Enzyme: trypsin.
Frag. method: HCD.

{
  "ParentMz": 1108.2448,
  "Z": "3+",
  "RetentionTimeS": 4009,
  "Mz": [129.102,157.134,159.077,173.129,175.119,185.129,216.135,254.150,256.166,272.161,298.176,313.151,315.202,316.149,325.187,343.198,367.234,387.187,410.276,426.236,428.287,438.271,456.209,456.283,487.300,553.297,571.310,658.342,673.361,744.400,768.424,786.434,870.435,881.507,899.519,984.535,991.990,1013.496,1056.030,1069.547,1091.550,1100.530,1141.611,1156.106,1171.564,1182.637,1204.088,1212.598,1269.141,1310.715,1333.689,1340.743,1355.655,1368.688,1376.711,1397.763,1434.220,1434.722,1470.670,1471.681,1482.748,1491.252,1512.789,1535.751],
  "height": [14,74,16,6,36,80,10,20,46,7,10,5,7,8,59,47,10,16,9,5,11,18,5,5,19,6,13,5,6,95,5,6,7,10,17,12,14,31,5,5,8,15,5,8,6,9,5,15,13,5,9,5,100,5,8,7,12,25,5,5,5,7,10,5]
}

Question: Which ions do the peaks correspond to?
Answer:
- a2, 157.134
- internal AS, 159.077
- y1, 175.119
- b2, 185.129
- internal SK, 216.135
- internal LAS-H2O, 254.150
- b3, 256.166
- internal LAS, 272.161
- internal ASPG, 313.151
- a4, 315.202
- internal SID, 316.149
- b4-H2O, 325.187
- b4, 343.198
- internal ASID, 387.187
- a5, 428.287
- b5-H2O, 438.271
- b5, 456.283
- y4, 487.300
- b6-H2O, 553.297
- b6, 571.310
- b7, 658.342
- y6, 673.361
- y7, 744.400
- b8-H2O, 768.424
- b8, 786.434
- y17++, 870.435
- b9-H2O, 881.507
- b9, 899.519
- b18++, 984.535
- y19++, 991.990
- y10, 1013.496
- y20++, 1056.030
- y21++, 1091.550
- y11, 1100.530
- b11, 1141.611
- y12, 1171.564
- y23-NH3++, 1204.088
- y23++, 1212.598
- y24++, 1269.141
- b13, 1340.743
- y14, 1355.655
- y26++, 1376.711
- b14, 1397.763
- y27++, 1434.220
- y27++ isotope, 1434.722
- y15, 1470.670
- y15 isotope, 1471.681
- b29++, 1482.748

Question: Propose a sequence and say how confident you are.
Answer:
1. ALASIDSKLNQAKGWLRDPSASPGDAGEQAIR (99%)

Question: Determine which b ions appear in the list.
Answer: b2, b3, b4, b5, b6, b7, b8, b9, b11, b13, b14, b18 and b29.